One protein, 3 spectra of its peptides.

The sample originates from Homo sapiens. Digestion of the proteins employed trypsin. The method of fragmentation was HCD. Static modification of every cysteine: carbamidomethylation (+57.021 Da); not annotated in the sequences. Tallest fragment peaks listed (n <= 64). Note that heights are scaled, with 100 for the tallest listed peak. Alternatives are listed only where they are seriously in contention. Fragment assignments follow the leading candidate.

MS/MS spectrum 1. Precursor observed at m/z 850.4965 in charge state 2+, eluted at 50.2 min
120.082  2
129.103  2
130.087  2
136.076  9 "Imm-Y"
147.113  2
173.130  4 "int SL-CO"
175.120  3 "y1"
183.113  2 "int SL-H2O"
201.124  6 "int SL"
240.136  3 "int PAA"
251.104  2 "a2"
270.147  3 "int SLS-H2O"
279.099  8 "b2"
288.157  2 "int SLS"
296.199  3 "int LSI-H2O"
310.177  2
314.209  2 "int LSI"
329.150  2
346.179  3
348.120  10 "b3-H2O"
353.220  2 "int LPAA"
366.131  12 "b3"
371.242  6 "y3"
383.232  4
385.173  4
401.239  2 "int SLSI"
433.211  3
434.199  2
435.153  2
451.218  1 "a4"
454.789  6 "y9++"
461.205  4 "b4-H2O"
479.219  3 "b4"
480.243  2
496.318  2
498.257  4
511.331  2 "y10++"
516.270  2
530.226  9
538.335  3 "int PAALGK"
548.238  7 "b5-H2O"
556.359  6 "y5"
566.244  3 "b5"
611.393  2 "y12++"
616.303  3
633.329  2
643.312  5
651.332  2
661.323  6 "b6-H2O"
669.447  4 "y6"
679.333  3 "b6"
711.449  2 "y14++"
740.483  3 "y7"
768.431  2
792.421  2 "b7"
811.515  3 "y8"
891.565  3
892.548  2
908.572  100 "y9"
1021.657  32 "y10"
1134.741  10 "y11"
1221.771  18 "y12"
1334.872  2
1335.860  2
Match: YN[Deamidated]SLSILPAALGKPVR [confident, 99%]

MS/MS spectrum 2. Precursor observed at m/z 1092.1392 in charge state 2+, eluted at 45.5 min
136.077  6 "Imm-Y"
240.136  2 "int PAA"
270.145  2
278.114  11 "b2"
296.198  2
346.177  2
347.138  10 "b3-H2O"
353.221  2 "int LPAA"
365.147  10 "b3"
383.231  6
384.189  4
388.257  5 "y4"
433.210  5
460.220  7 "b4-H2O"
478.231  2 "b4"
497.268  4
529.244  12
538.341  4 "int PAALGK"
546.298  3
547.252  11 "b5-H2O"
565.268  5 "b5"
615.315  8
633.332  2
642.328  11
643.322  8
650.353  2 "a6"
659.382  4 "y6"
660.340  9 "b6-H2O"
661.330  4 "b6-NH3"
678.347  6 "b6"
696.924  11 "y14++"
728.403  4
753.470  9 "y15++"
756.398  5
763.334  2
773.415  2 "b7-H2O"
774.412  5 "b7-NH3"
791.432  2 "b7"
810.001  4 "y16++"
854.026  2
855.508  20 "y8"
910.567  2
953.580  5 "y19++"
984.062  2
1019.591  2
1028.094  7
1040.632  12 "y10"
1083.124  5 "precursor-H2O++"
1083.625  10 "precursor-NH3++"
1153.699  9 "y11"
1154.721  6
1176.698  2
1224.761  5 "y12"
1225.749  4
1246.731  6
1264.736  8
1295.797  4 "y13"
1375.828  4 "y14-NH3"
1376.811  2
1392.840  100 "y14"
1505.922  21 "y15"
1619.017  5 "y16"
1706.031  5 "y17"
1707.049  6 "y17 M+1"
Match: YNSLSILPAALGKPVRDVAAK [confident, 99%]

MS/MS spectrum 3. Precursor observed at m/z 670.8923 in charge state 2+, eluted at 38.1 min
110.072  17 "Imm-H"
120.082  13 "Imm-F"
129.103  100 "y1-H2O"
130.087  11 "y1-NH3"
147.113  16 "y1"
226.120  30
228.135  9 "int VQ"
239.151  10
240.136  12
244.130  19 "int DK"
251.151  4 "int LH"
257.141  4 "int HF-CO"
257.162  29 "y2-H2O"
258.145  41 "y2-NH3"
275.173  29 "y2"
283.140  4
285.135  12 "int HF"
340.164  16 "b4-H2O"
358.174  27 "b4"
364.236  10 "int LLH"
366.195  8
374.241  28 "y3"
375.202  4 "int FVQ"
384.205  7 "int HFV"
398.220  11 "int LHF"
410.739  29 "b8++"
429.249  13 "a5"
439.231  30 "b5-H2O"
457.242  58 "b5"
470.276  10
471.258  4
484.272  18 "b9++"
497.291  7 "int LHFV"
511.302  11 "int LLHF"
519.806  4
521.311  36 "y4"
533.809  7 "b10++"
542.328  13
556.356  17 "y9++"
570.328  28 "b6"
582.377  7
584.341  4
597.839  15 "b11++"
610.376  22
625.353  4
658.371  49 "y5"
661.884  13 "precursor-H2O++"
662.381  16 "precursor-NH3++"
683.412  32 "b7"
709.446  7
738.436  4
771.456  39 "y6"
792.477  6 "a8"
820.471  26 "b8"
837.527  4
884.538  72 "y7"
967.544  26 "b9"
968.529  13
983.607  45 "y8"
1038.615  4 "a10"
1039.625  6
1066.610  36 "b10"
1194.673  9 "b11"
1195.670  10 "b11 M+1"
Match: GGDKVLLHFVQK [confident, 99%]

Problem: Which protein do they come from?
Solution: Prostamide/prostaglandin F synthase (PRXL2B, Q8TBF2).

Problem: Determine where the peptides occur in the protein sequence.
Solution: YNSLSILPAALGKPVR (108-123), YNSLSILPAALGKPVRDVAAK (108-128), GGDKVLLHFVQK (154-165).

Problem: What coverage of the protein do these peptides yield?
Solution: The coverage comes to 33 of 198 residues, or 17%.